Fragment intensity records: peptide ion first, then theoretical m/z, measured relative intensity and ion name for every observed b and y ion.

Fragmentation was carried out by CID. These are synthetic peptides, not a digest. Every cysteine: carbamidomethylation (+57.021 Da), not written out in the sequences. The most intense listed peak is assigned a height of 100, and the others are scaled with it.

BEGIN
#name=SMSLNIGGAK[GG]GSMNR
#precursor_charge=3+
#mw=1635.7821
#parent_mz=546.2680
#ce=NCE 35
mass       height     annotation
================================
219.080    9          b2
306.112    2          b3
403.701    4          y6(2+)
420.202    2          y3
439.219    2          y7(2+)
467.730    18         y8(2+)
496.241    12         y9(2+)
507.234    3          y4
537.274    7          b10(2+)
552.783    2          y10(2+)
564.256    9          y5
609.804    10         y11(2+)
646.323    2          b6
666.346    11         y12(2+)
703.344    1          b7
709.862    100        y13(2+)
731.842    2          b14(2+)
775.382    1          y14(2+)
831.403    1          b9
991.474    1          y9
END

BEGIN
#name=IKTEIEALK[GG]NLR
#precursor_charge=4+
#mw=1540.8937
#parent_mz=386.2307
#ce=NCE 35
mass       height     annotation
================================
175.119    8          y1
201.627    2          y3(2+)
215.466    2          y4(3+)
236.642    1          b4(2+)
242.186    3          b2
253.161    1          y5(3+)
276.840    3          y6(3+)
288.203    7          y2
293.184    15         b5(2+)
319.854    2          y7(3+)
322.696    15         y4(2+)
357.705    64         b6(2+)
379.238    6          y5(2+)
393.224    2          b7(2+)
402.246    22         y3
414.756    73         y6(2+)
418.907    2          b10(3+)
434.245    13         y10(3+)
449.766    3          b8(2+)
456.601    2          b11(3+)
472.277    11         b4
476.944    100        y11(3+)
479.277    29         y7(2+)
535.819    5          y8(2+)
570.835    2          b9(2+)
585.361    8          b5
627.856    2          b10(2+)
644.384    6          y4
714.403    2          b6
785.440    3          b7
END

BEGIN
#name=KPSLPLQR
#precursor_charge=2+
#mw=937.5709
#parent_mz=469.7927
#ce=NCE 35
mass       height     annotation
================================
175.119    8          y1
213.639    2          b4(2+)
226.155    20         b2
257.161    3          y4(2+)
262.166    1          b5(2+)
303.178    2          y2
313.187    3          b3
357.219    3          y6(2+)
382.737    1          b7(2+)
405.745    96         y7(2+)
416.262    2          y3
426.271    16         b4
513.314    53         y4
523.324    1          b5
626.398    19         y5
636.408    3          b6
713.430    53         y6
764.466    6          b7
810.483    100        y7
END

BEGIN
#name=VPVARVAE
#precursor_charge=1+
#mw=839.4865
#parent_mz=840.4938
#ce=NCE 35
mass       height     annotation
================================
296.197    5          b3
367.234    14         b4
474.267    6          y4
523.335    88         b5
545.304    16         y5
622.404    38         b6
644.373    14         y6
693.441    100        b7
741.425    20         y7
END

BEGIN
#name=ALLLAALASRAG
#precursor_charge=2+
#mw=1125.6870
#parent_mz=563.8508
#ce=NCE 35
mass       height     annotation
================================
303.178    8          y3
390.210    9          y4
411.297    1          b4
461.247    6          y5
482.334    100        b5
490.816    62         b10(2+)
526.335    86         b11(2+)
528.332    2          y11(2+)
553.371    3          b6
574.331    2          y6
645.368    2          y7
666.455    7          b7
716.405    2          y8
737.492    12         b8
824.524    9          b9
980.625    35         b10
END